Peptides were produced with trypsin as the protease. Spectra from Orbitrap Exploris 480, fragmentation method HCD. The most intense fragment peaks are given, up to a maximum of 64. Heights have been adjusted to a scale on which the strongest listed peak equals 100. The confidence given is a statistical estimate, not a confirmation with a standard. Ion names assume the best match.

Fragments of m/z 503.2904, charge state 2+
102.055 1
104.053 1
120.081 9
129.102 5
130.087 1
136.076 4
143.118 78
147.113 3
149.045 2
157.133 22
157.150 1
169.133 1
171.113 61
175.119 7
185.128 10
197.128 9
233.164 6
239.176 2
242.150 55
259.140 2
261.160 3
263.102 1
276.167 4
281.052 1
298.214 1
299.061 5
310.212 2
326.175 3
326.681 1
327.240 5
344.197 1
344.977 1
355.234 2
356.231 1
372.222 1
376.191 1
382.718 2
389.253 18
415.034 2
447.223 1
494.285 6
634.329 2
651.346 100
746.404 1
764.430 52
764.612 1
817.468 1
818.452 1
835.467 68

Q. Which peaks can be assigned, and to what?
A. 175.12 [y1 +R], 276.17 [y2 +T], 389.25 [y3 +L], 651.35 [y5 +FD], 326.18 [y5^2+], 764.43 [y6 +L], 382.72 [y6^2+], 835.47 [y7 +A], 171.11 [b2 +GL], 242.15 [b3 +A], 355.23 [b4 +L], 259.14 [y2-NH3], 372.22 [y3-NH3], 143.12 [a2], 327.24 [a4], 494.29 [parent-H2O^2+], 157.13 [LA-CO internal], 185.13 [LA internal], 233.16 [LF-CO internal], 261.16 [LF internal], 263.10 [FD internal], 298.21 [LAL internal], 447.22 [ALFD internal], 120.08 [imm. F]

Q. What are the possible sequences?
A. GLALFDLTR (confidence 0.99)

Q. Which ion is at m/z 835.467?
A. Peak m/z 835.467 -> y7: the last 7 residues (ALFDLTR), charge 1+.